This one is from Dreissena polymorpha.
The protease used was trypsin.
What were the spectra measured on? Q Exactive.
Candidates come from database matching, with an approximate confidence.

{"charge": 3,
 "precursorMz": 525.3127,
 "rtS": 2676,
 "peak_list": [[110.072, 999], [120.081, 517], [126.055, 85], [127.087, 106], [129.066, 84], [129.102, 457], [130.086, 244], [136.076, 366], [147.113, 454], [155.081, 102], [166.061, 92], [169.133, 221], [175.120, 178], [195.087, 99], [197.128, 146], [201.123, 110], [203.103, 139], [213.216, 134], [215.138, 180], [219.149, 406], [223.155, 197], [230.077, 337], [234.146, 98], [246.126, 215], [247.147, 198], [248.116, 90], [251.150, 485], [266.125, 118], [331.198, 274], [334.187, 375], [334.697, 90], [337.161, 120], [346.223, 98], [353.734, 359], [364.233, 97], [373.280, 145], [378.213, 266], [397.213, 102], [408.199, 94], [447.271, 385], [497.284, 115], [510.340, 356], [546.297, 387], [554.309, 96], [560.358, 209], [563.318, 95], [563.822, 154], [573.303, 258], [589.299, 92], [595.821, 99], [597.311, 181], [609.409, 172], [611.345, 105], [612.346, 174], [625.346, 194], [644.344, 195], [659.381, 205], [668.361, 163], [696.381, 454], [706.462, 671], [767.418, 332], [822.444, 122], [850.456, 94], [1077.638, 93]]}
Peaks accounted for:
147.11 → y1+ +K
373.28 → y3+ +LI
510.34 → y4+ +H
609.41 → y5+ +V
706.46 → y6+ +P
353.73 → y6++
1077.64 → y11+
247.15 → b2+ +VF
497.28 → b4+ +IH
554.31 → b5+ +G
625.35 → b6+ +A
696.38 → b7+ +A
767.42 → b8+ +A
129.10 → y1-H2O+
130.09 → y1-NH3+
850.46 → b9-H2O+
219.15 → a2+
129.07 → internal GA
169.13 → internal PV-CO
195.09 → internal HG
197.13 → internal PV
223.16 → internal IH-CO
251.15 → internal IH
266.13 → internal HGA
334.19 → internal PVH
337.16 → internal HGAA
364.23 → internal HLI
447.27 → internal PVHL
560.36 → internal PVHLI
110.07 → immonium H
120.08 → immonium F
Best candidate: VFIHGAAATPVHLIK (0.99)
Precursor mass error: +1.4 ppm
Intensity explained: 62%
Bond coverage: 11 of 14
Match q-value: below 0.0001
Protein match: Acetyl-CoA hydrolase (DPMN_118907, A0A9D4GI90)
Residues: 60-74
Species: Dreissena polymorpha